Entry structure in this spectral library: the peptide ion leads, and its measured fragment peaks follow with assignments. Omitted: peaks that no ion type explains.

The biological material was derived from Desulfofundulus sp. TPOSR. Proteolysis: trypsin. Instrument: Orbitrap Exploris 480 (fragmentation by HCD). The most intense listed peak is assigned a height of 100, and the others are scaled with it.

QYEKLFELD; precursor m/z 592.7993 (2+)
101.072; 14 a_1
102.056; 41 Imm-E
120.081; 100 Imm-F
134.046; 88 y_1
136.077; 20 Imm-Y
243.135; 14 EL internal
264.136; 36 a_2
275.105; 13 b_2-NH3
277.119; 31 FE internal
460.732; 24 b_7-H2O++
517.275; 22 b_8-H2O++
531.258; 16 b_4-H2O
583.792; 75 parent-H2O++
645.327; 43 b_5-NH3
764.414; 29 y_6
791.409; 14 b_6-H2O
792.399; 36 b_6-NH3
893.456; 38 y_7
920.463; 31 b_7-H2O
921.441; 66 b_7-NH3
938.468; 24 b_7
P(correct): 0.99

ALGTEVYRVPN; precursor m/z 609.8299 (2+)
136.077; 9 Imm-Y
157.134; 84 a_2
159.078; 9 GT internal
185.129; 40 b_2
213.088; 7 y_2-NH3
230.114; 58 y_2
242.151; 13 b_3
270.109; 9 GTE-H2O internal
288.121; 7 GTE internal
454.230; 7 b_5-H2O
485.286; 21 y_4
508.765; 18 y_9-H2O++
631.327; 8 y_5-NH3
648.349; 67 y_5
730.396; 6 y_6-NH3
747.419; 59 y_6
859.442; 15 y_7-NH3
876.462; 51 y_7
890.477; 23 b_8
961.551; 18 a_9
977.516; 18 y_8
989.540; 24 b_9
1016.516; 14 y_9-H2O
1017.509; 18 y_9-NH3
1034.531; 100 y_9
P(correct): 0.99

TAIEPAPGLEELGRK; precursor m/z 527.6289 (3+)
129.103; 6 y_1-H2O
141.103; 11 PA-CO internal
143.119; 11 GL-CO internal
145.098; 33 a_2
155.082; 5 b_2-H2O
169.098; 12 PA internal
171.114; 7 GL internal
173.093; 27 b_2
215.140; 22 IE-CO internal
243.135; 15 IE internal
268.167; 6 b_3-H2O
286.177; 10 b_3
473.322; 5 y_4
490.783; 5 y_9-H2O++
499.788; 100 y_9++
535.309; 12 y_10++
583.833; 51 y_11++
602.364; 7 y_5
639.348; 27 y_12-H2O++
648.353; 7 y_12++
731.411; 11 y_6
901.520; 7 y_8
998.570; 33 y_9
1166.660; 9 y_11
P(correct): 0.99

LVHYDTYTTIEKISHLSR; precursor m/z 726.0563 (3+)
110.072; 48 Imm-H
136.076; 11 Imm-Y
175.120; 14 y_1
185.166; 20 a_2
262.152; 6 y_2
273.135; 6 HY-CO internal
301.130; 11 HY internal
350.220; 36 b_3
420.757; 9 y_7++
485.282; 10 y_8++
512.296; 11 y_4
513.288; 7 b_4
541.820; 6 y_9++
599.329; 44 y_5
655.338; 100 y_16+++
712.415; 40 y_6
720.380; 9 parent-NH3+++
774.927; 10 y_13++
832.443; 27 y_14++
840.511; 22 y_7
892.430; 7 b_7
905.472; 10 y_15-NH3++
913.975; 44 y_15++
914.473; 61 y_15++ M+1
969.554; 30 y_8
982.503; 23 y_16++
983.005; 33 y_16++ M+1
1076.501; 9 b_9-H2O
1082.635; 11 y_9
1183.690; 8 y_10
P(correct): 0.99